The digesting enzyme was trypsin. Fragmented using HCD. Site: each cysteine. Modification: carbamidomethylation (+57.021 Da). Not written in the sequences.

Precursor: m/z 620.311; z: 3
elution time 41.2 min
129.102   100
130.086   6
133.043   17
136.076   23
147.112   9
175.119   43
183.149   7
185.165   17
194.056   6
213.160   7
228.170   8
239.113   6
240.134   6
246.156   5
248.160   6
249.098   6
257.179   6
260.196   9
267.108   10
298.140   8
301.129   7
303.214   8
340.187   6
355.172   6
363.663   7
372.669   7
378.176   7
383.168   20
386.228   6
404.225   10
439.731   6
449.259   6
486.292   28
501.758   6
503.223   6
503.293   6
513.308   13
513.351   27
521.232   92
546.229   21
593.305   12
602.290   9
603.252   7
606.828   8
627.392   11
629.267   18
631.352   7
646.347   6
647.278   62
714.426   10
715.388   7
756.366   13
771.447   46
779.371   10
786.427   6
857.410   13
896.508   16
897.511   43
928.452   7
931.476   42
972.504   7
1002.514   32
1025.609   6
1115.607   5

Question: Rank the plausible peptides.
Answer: [Carbamyl]-TTHYTPLACGSNPLKR (near certain)

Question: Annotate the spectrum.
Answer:
Imm-C(cam) 133.043
Imm-Y 136.076
y1+ 175.119
int. TH 239.113
y4++ 257.179
int. HY 301.129
y2+ 303.214
a3+ 355.172
b6-H2O++ 363.663
b6++ 372.669
b3+ 383.168
y7++ 386.228
y9++ 501.758
int. THYT 503.223
y4+ 513.351
b4+ 546.229
y11++ 606.828
y5+ 627.392
b5-H2O+ 629.267
b5+ 647.278
y6+ 714.426
y7+ 771.447
b7+ 857.410
b8+ 928.452
y8+ 931.476
y9+ 1002.514
y10+ 1115.607

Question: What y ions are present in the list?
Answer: y1, y2, y4, y5, y6, y7, y8, y9, y10 and y11.

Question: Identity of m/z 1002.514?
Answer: That's y9+ at m/z 1002.514, in other words the last 9 residues (ACGSNPLKR), charge 1+.

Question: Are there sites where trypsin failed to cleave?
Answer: 1 missed, following K15.